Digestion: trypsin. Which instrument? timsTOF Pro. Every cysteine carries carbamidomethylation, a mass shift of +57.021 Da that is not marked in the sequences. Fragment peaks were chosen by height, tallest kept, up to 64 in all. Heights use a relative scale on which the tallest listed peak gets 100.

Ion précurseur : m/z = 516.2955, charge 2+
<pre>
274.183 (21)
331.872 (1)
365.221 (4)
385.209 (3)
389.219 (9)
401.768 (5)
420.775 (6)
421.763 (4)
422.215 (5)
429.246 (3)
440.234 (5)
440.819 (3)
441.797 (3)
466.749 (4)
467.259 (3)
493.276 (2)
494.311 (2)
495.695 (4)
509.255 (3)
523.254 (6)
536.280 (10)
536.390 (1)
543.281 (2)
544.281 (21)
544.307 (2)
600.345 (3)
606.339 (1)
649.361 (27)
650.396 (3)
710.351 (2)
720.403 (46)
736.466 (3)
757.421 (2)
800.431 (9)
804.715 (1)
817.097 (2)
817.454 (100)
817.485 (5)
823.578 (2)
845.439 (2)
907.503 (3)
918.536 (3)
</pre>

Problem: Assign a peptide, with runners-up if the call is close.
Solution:
  TLPALFDVR: very strong, 99%

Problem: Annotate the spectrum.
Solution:
817.454	y7
720.403	y6
649.361	y5
274.183	y2
536.280	y4
389.219	y3
800.431	y7-NH3
365.221	b4-H2O
429.246	int PALF

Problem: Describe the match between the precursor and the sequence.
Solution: The error is -4.5 ppm, given a calculated m/z of 516.2978.

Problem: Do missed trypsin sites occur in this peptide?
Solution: None present.

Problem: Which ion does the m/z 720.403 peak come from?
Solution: m/z 720.403 = y6; the last 6 residues (ALFDVR), charge 1+.

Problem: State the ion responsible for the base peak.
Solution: The annotation at m/z 817.454 is y7, which stands for the last 7 residues (PALFDVR), charge 1+.